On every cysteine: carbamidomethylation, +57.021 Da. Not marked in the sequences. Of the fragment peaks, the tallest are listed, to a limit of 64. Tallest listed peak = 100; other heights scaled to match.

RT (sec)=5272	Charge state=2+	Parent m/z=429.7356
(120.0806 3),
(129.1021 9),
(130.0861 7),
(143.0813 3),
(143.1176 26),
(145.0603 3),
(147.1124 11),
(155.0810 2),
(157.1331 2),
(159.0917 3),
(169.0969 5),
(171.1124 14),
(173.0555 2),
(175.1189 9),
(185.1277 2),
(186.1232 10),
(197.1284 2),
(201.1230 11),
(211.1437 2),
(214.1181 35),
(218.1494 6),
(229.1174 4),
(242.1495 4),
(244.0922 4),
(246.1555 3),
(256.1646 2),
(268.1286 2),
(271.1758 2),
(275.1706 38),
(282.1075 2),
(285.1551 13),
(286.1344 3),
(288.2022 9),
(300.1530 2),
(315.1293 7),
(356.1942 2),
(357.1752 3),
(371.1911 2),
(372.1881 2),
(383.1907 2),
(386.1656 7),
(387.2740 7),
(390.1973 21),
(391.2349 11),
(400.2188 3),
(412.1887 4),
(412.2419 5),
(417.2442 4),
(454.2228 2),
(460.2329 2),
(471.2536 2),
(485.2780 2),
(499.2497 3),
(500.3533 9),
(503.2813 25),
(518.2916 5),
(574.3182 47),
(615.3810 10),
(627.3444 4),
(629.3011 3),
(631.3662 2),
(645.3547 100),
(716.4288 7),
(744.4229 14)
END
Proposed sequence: [Carbamyl]-AVAALDGAK (prob. 0.99)
Molecular formula: C36H63N11O13; Monoisotopic mass: 857.4607 Da; Precursor mass error: -4.7 ppm; Explained intensity: 75%; Backbone bonds with an ion: 8 of 8; Species: Homo sapiens; Observed mass: 857.457 Da
Fragment matches: y1-H2O at 129.10 | y1-NH3 at 130.09 | internal-AA at 143.08 | internal-VA-CO at 143.12 | internal-DG-CO at 145.06 | y1 at 147.11 | internal-AL-CO at 157.13 | internal-VA at 171.11 | internal-DG at 173.06 | internal-AL at 185.13 | a2 at 186.12 | y2-NH3 at 201.12 | b2 at 214.12 | y2 at 218.15 | internal-LD at 229.12 | internal-VAA at 242.15 | internal-DGA at 244.09 | internal-AAL at 256.16 | y3 at 275.17 | b3 at 285.16 | internal-ALD at 300.15 | b4 at 356.19 | internal-ALDG at 357.18 | internal-AALD at 371.19 | y4-H2O at 372.19 | y4 at 390.20 | y5 at 503.28 | y6 at 574.32 | y7-H2O at 627.34 | y7 at 645.35 | y8 at 744.42

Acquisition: The sample was prepared from Homo sapiens. The sample: run type: fraction series; strain: HEK293; material: cells; dose: 250 µg peptide; fraction: 01. The protein sample was treated with trypsin for digestion. The experiment used HCD for fragmentation.